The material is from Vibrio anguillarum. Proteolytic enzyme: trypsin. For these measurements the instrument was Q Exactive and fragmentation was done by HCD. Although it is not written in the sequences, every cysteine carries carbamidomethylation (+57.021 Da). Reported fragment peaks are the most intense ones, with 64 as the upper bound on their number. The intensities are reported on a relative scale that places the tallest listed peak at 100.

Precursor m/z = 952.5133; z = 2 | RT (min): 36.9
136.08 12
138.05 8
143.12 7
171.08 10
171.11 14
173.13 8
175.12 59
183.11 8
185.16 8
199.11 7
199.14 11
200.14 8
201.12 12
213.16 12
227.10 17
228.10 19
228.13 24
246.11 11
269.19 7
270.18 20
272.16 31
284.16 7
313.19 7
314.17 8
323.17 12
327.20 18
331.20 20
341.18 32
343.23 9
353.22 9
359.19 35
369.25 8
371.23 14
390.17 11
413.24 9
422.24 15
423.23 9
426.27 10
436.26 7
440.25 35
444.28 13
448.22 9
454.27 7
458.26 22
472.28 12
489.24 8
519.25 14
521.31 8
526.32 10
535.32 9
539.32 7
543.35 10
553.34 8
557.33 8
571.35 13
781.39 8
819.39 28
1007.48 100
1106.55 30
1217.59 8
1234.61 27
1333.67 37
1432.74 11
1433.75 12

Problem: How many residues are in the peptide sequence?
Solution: 18 residues in total.

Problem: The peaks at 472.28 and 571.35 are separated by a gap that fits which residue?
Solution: The difference is 99.07, which corresponds to valine (V), residue mass 99.07.

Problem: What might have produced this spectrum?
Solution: LSTGLVVQVPEYVATGDR, probability 99%

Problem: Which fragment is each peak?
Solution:
| m/z | ion |
|---|---|
| 1007.48 | y9 |
| 175.12 | y1 |
| 1333.67 | y12 |
| 359.19 | b4 |
| 341.18 | b4-H2O |
| 272.16 | internal-TGL |
| 1106.55 | y10 |
| 1234.61 | y11 |
| 228.13 | internal-VQ |
| 331.20 | a4 |
| 270.18 | internal-GLV |
| 228.10 | internal-STG-H2O |
| 327.20 | internal-VVQ |
| 227.10 | internal-PE |
| 519.25 | y5 |
| 371.23 | internal-TGLV |
| 171.11 | internal-GL |
| 444.28 | a5 |
| 571.35 | b6 |
| 136.08 | Imm-Y |
| 213.16 | internal-LV |
| 472.28 | b5 |
| 1433.75 | y13 13C |
| 201.12 | b2 |
| 246.11 | internal-STG |
| 1432.74 | y13 |
| 390.17 | internal-PEY |
| 199.14 | internal-VV |
| 543.35 | a6 |
| 426.27 | internal-VVQV |
| 448.22 | y4 |
| 1217.59 | y11-NH3 |
| 183.11 | b2-H2O |
| 173.13 | a2 |
| 781.39 | y7 |
| 200.14 | internal-VQ-CO |
| 185.16 | internal-LV-CO |
| 553.34 | b6-H2O |
| 369.25 | internal-GLVV |
| 489.24 | internal-VPEY |
| 143.12 | internal-GL-CO |
| 199.11 | internal-PE-CO |
| 284.16 | b3-H2O |
| 454.27 | b5-H2O |

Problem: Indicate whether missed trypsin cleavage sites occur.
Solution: There are none.

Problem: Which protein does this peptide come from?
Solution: Elongation factor P-like protein (yeiP, A0A191W4J5), residues 157 to 174.

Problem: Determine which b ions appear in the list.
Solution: b2, b4, b5 and b6.